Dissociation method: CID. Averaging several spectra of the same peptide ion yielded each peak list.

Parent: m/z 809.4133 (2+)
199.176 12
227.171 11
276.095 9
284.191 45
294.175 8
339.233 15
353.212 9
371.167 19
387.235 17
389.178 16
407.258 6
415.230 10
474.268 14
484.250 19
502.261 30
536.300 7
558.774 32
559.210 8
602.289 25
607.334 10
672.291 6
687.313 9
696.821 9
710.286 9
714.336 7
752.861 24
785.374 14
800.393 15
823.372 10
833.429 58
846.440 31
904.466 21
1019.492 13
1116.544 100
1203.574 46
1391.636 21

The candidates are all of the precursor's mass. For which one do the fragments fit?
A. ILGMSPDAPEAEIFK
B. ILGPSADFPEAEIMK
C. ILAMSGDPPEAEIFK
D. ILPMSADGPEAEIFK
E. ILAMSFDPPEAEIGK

Candidate A: ILGMSPDAPEAEIFK.

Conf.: high, 99%
Fragment ions: 1116.544 y10 | 833.429 y7 | 1203.574 y11 | 284.191 b3 | 558.774 y10(2+) | 502.261 b5 | 602.289 y11(2+) | 752.861 y14(2+) | 904.466 y8 | 1391.636 y13 | 484.250 b5-18 | 387.235 a4 | 389.178 LGMS internal | 800.393 parent-18(2+) | 474.268 a5 | 785.374 b8 | 1019.492 y9 | 199.176 a2 | 227.171 b2 | 607.334 y5 | 415.230 b4 | 687.313 y13-18(2+) | 276.095 GMS internal | 294.175 y2 | 714.336 b7 | 536.300 y4 | 407.258 y3